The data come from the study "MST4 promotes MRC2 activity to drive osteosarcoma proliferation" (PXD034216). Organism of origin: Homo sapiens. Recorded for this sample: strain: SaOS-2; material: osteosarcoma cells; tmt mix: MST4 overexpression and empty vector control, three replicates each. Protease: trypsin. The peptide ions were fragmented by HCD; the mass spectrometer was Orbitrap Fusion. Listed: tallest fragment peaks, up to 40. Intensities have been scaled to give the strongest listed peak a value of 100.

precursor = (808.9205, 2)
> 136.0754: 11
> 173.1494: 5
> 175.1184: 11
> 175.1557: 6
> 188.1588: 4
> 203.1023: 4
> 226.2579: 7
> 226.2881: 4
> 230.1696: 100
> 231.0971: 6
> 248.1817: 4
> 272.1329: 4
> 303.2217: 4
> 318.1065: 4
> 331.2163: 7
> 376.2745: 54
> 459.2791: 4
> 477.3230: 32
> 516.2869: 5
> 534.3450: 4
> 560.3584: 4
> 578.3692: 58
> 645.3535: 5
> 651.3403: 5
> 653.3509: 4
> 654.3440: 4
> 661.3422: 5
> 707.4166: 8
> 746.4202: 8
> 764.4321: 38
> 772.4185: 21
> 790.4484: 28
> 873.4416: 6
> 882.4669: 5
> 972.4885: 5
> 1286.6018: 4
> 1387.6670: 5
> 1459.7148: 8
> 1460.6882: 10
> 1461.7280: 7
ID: [TMT6plex]-TQWNNVENLNR
Estimated confidence: probable
Competing matches: none
Calculated monoisotopic mass: 1615.8270 Da
Error: -0.3 ppm
Explained intensity: 30%
Bonds covered: 6 of 10
Order not fixed by the main ion series: V6-E7, N8-N10
Interpreted peaks: y1 175.12, whole tag 230.17, y2-NH3 272.13, a1 303.22, b1 331.22, b2 459.28, y4 516.29, b3 645.35, b5 873.44, y8 972.49, y10 1286.60